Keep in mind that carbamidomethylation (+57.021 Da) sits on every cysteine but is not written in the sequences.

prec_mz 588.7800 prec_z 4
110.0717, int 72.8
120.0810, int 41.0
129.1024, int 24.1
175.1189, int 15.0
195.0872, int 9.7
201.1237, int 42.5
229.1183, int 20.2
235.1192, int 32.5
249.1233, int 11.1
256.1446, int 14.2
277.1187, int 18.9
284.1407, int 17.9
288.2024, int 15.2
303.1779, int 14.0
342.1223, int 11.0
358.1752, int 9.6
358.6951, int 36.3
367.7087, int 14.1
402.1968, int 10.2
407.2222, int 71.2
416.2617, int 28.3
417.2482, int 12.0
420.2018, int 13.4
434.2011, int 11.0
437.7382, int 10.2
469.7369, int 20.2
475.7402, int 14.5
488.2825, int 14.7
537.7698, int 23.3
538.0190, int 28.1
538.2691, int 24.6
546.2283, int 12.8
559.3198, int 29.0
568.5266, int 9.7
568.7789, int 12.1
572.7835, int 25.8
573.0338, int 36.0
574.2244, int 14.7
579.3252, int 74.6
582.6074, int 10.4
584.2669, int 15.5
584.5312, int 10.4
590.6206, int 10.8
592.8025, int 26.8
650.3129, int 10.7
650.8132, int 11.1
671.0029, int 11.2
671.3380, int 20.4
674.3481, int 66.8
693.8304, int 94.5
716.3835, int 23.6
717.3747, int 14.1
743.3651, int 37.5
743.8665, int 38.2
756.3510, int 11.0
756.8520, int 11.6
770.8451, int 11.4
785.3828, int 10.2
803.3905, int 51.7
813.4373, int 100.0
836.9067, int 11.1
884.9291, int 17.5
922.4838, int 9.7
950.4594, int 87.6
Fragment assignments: 110.07 [Imm-H], 120.08 [Imm-F], 175.12 [y_1], 195.09 [int. GH], 235.12 [int. HP], 256.14 [int. PW-CO], 284.14 [int. PW], 303.18 [y_3], 342.12 [b_3], 358.70 [y_6(2+)], 407.22 [y_7(2+)], 416.26 [y_4], 434.20 [b_8(2+)], 537.77 [y_19(4+)], 538.02 [y_19(4+)+i], 538.27 [y_19(4+)+2i], 572.78 [precursor-CH4SO(4+)], 573.03 [precursor-CH4SO(4+)+i], 579.33 [y_5], 584.27 [b_6], 584.53 [precursor-NH3(4+)], 592.80 [y_10(2+)], 650.31 [y_11(2+)], 650.81 [y_11(2+)+i], 671.00 [y_18(3+)], 671.34 [y_18(3+)+i], 693.83 [y_12(2+)], 716.38 [y_6], 743.37 [y_13(2+)], 743.87 [y_13(2+)+i], 803.39 [b_8-CH4SO], 813.44 [y_7], 884.93 [y_15(2+)]
Suggested sequence: M[+15.9949]GHGGKPWVSDFSHPHYLAGR (0.90)
Modifications: oxidation on M1
Elemental formula: C106H150N32O28S
Calculated mass: 2351.1018 Da
Error: -4.6 ppm
Explained intensity: 64%
Protein match: Cytosolic non-specific dipeptidase (CNDP2, Q96KP4)
Location: 378-398
Taxon: Homo sapiens
Order taken from the database: M1-G2, G4-K6, P7-W8, F12-H14, A19-G20

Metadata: Source species: Homo sapiens. Fragmentation method: HCD.